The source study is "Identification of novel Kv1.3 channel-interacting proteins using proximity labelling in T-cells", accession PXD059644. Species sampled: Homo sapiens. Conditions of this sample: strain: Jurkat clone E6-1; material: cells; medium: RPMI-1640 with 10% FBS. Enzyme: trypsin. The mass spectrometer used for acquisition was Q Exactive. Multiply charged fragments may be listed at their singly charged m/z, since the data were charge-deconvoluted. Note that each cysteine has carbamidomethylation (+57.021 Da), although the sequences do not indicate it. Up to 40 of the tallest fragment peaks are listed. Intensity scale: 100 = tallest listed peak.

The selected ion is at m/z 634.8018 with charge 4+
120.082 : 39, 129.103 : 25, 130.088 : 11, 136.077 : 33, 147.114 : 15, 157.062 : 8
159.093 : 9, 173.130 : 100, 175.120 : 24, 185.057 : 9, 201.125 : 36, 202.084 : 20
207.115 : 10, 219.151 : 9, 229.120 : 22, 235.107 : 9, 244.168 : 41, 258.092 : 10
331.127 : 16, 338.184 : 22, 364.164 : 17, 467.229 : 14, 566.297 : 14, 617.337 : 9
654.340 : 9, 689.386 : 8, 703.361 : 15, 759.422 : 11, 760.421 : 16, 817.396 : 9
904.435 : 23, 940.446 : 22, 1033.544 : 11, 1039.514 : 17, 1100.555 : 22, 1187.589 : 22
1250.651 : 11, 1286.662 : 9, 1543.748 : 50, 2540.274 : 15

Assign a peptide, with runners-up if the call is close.
SISNEVPEHPCVSPVSNHVYER
Assignment confidence: 98%

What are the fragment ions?
173.130 a2
1543.748 y13
201.125 b2
136.077 imm. Y
175.120 y1
904.435 y7
229.120 internal-EV
1100.555 y9
1187.589 y10
202.084 internal-SN
364.164 internal-PEH
331.127 internal-SNE
703.361 y5
467.229 y3
566.297 y4
258.092 internal-PC
817.396 y6
1286.662 y11

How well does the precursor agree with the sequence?
Compared with the calculated m/z (634.8026), the error amounts to -1.2 ppm.

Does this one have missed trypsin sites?
None were missed.

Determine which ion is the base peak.
m/z 173.130 is labelled a2, which refers to the first 2 residues (SI), charge 1+, minus CO.